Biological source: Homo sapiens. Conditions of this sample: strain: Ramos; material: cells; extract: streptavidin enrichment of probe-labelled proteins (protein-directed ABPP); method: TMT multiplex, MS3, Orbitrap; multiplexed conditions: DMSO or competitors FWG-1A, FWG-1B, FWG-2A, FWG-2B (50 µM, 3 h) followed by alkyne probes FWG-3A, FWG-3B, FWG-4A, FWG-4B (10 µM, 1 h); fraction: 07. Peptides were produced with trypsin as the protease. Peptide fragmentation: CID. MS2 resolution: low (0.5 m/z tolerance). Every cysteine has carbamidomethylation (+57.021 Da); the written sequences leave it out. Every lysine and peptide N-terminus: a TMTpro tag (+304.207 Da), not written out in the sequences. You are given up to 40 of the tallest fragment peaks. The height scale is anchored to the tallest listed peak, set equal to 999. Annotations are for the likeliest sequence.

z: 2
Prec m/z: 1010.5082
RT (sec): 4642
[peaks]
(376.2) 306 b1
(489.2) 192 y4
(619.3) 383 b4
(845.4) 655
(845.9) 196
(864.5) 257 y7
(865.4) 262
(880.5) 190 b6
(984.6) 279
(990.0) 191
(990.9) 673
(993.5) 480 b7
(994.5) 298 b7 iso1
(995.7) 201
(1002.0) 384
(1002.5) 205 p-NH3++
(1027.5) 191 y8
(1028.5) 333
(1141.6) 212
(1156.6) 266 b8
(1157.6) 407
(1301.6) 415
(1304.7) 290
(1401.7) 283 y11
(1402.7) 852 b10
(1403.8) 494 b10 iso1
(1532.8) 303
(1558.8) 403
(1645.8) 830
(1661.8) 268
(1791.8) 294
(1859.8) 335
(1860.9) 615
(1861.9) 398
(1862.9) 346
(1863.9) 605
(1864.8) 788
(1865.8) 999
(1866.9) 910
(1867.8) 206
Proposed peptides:
  ASGVTCLYFVEEGQR (prob. 99%)
PTMs: only the fixed ones | Molecular formula: C82[13C]7H139N21[15N]2O28S | Calculated monoisotopic mass: 2019.0056 Da | Share of listed intensity explained: 27% | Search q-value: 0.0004 | Observed mass: 2019.002 Da | Residues the ladder does not order: S2-V4, T5-C6, F9-V10, E12-R15